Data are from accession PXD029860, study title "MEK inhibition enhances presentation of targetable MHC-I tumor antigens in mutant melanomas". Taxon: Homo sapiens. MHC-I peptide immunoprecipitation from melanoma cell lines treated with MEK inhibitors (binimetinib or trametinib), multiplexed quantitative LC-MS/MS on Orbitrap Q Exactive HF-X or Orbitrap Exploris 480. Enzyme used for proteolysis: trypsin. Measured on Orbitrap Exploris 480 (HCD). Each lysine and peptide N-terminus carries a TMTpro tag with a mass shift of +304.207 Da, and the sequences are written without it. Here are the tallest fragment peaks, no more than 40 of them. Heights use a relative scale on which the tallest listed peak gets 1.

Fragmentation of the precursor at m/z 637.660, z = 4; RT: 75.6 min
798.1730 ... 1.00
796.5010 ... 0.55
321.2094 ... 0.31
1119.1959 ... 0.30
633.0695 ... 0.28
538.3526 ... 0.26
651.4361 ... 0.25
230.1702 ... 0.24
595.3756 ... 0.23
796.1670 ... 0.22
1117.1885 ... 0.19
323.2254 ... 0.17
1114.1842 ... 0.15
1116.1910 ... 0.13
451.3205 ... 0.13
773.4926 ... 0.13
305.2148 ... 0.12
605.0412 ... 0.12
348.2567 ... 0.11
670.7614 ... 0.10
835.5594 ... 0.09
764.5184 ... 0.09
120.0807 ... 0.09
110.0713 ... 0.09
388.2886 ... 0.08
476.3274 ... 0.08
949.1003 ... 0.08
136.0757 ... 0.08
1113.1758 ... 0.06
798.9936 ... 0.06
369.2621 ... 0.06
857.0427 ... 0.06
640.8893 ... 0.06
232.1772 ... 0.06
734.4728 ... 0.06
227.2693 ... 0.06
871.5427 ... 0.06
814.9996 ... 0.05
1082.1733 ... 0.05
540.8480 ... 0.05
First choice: KTIEEAKAIISK, probability 0.99
Modifications: only the fixed ones
Chemical formula: C91[13C]28H207N19[15N]8O31
Monoisotopic mass: 2546.6154 Da
Share of listed intensity explained: 32%
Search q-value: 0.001
Observed mass: 2546.611 Da
Ion assignments:
mz,ion
633.0695,b9+++
538.3526,y2
651.4361,y3
595.3756,b8+++
451.3205,y1
305.2148,cleaved tag
670.7614,b10+++
835.5594,y5
764.5184,y4
476.3274,b3++
949.1003,b9++
798.9936,y9++
369.2621,b1++
857.0427,b7++
640.8893,b6++
734.4728,y8++
540.8480,b4++